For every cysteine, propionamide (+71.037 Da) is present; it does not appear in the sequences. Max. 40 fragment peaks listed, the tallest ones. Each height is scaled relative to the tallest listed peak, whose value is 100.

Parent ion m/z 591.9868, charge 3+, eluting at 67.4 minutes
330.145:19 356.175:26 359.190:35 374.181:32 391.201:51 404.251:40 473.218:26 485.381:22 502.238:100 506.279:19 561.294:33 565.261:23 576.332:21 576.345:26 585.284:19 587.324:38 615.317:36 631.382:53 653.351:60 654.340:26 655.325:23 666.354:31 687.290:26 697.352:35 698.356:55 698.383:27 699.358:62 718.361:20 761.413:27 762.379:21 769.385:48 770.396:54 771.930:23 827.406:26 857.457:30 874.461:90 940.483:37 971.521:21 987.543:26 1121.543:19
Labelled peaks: b3 = 374.181; y4 = 404.251; b4 = 502.238; a5 = 587.324; b5 = 615.317; y6 = 631.382; b6-H2O = 698.356; b7-H2O = 769.385; y8 = 874.461; y9 = 987.543
Best hit: (+27.99)-LTMQITALNENLGTVK [0.40]

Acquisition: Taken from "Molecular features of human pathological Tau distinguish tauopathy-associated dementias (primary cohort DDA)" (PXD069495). The sample comes from Homo sapiens. Conditions of this sample: material: cerebral cortex; clinical group: Alzheimer disease; extract: sarkosyl-insoluble fraction. The digest was prepared with trypsin. These spectra were measured on timsTOF Pro.